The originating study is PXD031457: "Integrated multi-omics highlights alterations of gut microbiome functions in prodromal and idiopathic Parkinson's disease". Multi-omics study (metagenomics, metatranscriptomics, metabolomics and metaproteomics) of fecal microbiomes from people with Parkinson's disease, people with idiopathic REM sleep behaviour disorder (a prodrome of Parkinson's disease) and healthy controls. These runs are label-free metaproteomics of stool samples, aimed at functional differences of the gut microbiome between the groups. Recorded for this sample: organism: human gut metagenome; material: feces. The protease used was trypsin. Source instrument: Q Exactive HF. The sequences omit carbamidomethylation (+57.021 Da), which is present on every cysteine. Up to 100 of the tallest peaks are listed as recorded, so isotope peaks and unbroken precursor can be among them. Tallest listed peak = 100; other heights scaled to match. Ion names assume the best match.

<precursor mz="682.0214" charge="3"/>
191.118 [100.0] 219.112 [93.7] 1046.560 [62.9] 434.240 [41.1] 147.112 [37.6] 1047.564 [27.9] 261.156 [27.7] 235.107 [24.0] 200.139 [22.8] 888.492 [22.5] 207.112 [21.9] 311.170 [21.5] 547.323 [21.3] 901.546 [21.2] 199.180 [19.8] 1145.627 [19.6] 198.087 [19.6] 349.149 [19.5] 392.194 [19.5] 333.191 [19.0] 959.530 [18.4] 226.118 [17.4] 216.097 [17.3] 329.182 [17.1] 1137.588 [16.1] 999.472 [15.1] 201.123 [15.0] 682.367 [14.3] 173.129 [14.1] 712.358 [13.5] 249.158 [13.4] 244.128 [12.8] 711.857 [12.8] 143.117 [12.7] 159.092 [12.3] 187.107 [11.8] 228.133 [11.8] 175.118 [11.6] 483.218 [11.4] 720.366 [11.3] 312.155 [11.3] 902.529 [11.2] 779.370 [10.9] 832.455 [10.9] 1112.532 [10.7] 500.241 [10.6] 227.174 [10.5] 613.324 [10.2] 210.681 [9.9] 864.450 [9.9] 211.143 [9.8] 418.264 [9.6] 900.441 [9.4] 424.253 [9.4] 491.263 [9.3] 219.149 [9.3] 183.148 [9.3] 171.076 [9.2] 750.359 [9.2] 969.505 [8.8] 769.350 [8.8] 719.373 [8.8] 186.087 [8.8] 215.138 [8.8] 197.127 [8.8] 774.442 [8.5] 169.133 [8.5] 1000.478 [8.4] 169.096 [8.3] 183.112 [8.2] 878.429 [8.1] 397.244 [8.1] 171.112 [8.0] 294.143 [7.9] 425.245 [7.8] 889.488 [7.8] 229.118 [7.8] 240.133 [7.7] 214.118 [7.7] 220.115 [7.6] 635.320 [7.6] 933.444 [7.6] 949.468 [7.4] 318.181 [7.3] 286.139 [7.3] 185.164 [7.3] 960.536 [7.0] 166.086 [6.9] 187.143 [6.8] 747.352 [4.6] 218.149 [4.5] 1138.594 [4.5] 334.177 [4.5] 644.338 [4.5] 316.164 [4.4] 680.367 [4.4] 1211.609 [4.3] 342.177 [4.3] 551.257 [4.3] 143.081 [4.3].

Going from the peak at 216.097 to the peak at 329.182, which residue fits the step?
Subtraction gives 113.085, which matches the residue mass of leucine or isoleucine (L/I) (113.084).

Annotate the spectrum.
147.112 = y1, 261.156 = y2, 311.170 = b3-18, 198.087 = b2-18, 392.194 = y3, 216.097 = b2, 329.182 = b3, 712.358 = b13-18^2 M+1, 244.128 = y2-17, 711.857 = b13-18^2, 228.133 = int. GIG, 720.366 = y13^2, 312.155 = b3-17, 832.455 = b8, 424.253 = b4-18, 491.263 = y4, 969.505 = y8, 719.373 = y6, 635.320 = y11^2, 949.468 = b17^2, 286.139 = int. IGD, 334.177 = int. IYG, 644.338 = b6-18

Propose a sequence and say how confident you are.
QSLIYGIGDQHLDIVMNK (confident)

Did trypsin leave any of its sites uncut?
None.